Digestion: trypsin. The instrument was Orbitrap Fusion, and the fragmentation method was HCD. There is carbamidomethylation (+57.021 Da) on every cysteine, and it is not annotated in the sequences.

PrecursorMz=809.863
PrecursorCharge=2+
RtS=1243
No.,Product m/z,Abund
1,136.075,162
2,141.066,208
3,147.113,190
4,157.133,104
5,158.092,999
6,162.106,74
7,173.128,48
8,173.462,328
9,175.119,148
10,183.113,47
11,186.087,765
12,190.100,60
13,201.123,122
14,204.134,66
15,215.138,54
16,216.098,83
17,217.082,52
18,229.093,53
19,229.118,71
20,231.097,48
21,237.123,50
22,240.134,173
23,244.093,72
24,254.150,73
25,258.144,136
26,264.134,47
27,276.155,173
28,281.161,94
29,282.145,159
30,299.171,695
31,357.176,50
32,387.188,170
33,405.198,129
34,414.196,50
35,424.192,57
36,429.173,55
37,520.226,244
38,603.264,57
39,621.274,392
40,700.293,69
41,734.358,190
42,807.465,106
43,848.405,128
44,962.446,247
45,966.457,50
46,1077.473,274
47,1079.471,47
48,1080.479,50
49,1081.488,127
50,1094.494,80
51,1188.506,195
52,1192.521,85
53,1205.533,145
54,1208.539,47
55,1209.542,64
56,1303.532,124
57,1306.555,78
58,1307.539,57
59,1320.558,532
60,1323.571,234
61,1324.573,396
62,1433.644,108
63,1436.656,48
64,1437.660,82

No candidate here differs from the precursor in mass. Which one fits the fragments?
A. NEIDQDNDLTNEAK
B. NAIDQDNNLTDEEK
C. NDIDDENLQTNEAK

Candidate B. The b and y ions that match come to 3 for A, 16 for B and 1 for C.

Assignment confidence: secure
Explained peaks:
- 147.11: y1
- 276.16: y2
- 405.20: y3
- 520.23: y4
- 621.27: y5
- 734.36: y6
- 848.41: y7
- 962.45: y8
- 1077.47: y9
- 1205.53: y10
- 603.26: y10^2
- 1320.56: y11
- 1433.64: y12
- 186.09: b2
- 299.17: b3
- 414.20: b4
- 258.14: y2-H2O
- 387.19: y3-H2O
- 1188.51: y10-NH3
- 1303.53: y11-NH3
- 281.16: b3-H2O
- 282.15: b3-NH3
- 1081.49: b10-H2O
- 158.09: a2
- 201.12: int ID-CO
- 215.14: int LT
- 216.10: int DQ-CO
- 217.08: int TD
- 229.09: int NN
- 229.12: int ID
- 244.09: int DQ
- 357.18: int IDQ